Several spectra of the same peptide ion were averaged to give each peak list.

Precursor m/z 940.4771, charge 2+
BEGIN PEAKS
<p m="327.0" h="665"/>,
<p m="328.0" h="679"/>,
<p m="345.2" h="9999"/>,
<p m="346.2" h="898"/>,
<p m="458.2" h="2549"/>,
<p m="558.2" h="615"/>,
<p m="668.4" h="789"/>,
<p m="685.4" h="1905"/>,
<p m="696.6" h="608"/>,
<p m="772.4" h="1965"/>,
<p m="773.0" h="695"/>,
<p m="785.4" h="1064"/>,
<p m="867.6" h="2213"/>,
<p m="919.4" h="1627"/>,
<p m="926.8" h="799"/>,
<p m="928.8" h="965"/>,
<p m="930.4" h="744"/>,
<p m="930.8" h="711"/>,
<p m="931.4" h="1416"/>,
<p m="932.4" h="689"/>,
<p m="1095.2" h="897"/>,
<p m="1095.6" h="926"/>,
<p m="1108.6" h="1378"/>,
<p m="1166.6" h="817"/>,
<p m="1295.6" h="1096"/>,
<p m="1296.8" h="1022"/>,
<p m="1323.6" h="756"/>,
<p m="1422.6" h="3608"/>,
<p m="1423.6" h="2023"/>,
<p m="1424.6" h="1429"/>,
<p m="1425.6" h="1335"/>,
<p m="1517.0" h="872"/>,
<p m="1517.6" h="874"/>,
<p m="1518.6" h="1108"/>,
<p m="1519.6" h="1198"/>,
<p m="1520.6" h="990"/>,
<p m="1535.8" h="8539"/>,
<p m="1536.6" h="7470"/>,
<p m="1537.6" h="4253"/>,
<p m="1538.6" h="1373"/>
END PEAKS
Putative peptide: TGLAIEEAC[+57.0215]YSQVIPTK (98%)
Formula: C82H134N20O28S | Calculated monoisotopic mass: 1878.9397 Da | Cleavages seen: 9 of 16 | Order taken from the database: T1-I5, C9-Y10, P15-K17
Identified fragments:
BEGIN PEAKS
<p m="327.0" h="665"/> [?],
<p m="328.0" h="679"/> [?],
<p m="345.2" h="9999"/> [y3+],
<p m="346.2" h="898"/> [?],
<p m="458.2" h="2549"/> [y4+],
<p m="558.2" h="615"/> [?],
<p m="668.4" h="789"/> [y6-NH3+],
<p m="685.4" h="1905"/> [y6+],
<p m="696.6" h="608"/> [?],
<p m="772.4" h="1965"/> [y7+],
<p m="773.0" h="695"/> [?],
<p m="785.4" h="1064"/> [b8+],
<p m="867.6" h="2213"/> [?],
<p m="919.4" h="1627"/> [?],
<p m="926.8" h="799"/> [?],
<p m="928.8" h="965"/> [?],
<p m="930.4" h="744"/> [?],
<p m="930.8" h="711"/> [?],
<p m="931.4" h="1416"/> [p-H2O++],
<p m="932.4" h="689"/> [?],
<p m="1095.2" h="897"/> [?],
<p m="1095.6" h="926"/> [y9+],
<p m="1108.6" h="1378"/> [b10+],
<p m="1166.6" h="817"/> [y10+],
<p m="1295.6" h="1096"/> [y11+],
<p m="1296.8" h="1022"/> [?],
<p m="1323.6" h="756"/> [b12+],
<p m="1422.6" h="3608"/> [b13+],
<p m="1423.6" h="2023"/> [b13+ iso1],
<p m="1424.6" h="1429"/> [y12+],
<p m="1425.6" h="1335"/> [y12+ iso1],
<p m="1517.0" h="872"/> [?],
<p m="1517.6" h="874"/> [?],
<p m="1518.6" h="1108"/> [b14-NH3+],
<p m="1519.6" h="1198"/> [?],
<p m="1520.6" h="990"/> [?],
<p m="1535.8" h="8539"/> [b14+],
<p m="1536.6" h="7470"/> [?],
<p m="1537.6" h="4253"/> [?],
<p m="1538.6" h="1373"/> [?]
END PEAKS

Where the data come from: Source organism: Danio rerio. Ions fragmented via CID. Fragment masses are of low resolution, good to about 0.5 m/z.